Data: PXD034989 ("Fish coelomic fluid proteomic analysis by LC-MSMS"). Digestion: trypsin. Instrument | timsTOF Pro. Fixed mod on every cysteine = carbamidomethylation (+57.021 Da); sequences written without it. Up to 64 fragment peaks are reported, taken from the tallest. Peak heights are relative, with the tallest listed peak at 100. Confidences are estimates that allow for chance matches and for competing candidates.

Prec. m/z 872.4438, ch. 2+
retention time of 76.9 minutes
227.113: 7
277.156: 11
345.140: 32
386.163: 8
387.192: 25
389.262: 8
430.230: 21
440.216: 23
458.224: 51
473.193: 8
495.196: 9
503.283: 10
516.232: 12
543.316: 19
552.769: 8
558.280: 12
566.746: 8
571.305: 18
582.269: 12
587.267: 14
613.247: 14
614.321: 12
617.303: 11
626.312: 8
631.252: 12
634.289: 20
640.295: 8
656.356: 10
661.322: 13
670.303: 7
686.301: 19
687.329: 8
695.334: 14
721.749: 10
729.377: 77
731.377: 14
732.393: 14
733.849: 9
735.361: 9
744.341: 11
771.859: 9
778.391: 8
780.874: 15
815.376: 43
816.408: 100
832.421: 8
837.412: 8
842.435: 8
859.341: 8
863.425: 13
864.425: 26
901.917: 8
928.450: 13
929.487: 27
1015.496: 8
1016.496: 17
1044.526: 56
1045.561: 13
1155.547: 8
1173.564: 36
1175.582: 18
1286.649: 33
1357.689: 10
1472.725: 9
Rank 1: AISDALEDLSPENLEK
Certainty: very likely, 90%
Mods: none
Molecular formula: C74H122N18O30
Calculated monoisotopic mass: 1742.8574 Da
Precursor error: +9.0 ppm
Share of listed intensity explained: 55%
Source protein: PYD and CARD domain containing (pycard, A0A8C9Y896)
Neutral mass: 1742.873 Da
Residues the ladder does not order: A1-S3, P11-E12, N13-K16
Marked peaks:
387.19  b(4)
430.23  a(5)
440.22  b(5)-H2O
458.22  b(5)
503.28  y(4)
543.32  a(6)
571.31  b(6)
614.32  y(5)-H2O
729.38  y(6)
771.86  y(14)-NH3++
815.38  b(8)
816.41  y(7)
863.43  precursor-H2O++
928.45  b(9)
929.49  y(8)
1015.50  b(10)
1044.53  y(9)
1155.55  y(10)-H2O
1173.56  y(10)
1286.65  y(11)
1357.69  y(12)
1472.73  y(13)